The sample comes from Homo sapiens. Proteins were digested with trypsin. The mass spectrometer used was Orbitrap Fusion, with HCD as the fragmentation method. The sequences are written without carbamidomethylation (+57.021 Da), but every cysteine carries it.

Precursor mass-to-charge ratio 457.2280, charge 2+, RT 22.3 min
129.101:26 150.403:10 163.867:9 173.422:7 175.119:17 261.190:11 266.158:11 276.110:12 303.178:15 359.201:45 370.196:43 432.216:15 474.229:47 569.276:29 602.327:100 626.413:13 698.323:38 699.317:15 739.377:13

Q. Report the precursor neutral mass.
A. Neutral mass = 2 × (m/z − 1.00728) = 912.441 Da.

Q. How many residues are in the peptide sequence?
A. 8 residues in total.

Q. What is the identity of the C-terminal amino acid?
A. Arginine, R.

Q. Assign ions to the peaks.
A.
- 175.119: y1 +R
- 359.201: y3 +SP
- 474.229: y4 +D
- 602.327: y5 +K
- 739.377: y6 +H
- 370.196: y6^2+
- 266.158: internal HK

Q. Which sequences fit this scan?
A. SSHKDSPR
Reliability: 0.99
Other contenders: none

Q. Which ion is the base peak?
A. The peak at m/z 602.327 is y5: the last 5 residues (KDSPR), charge 1+.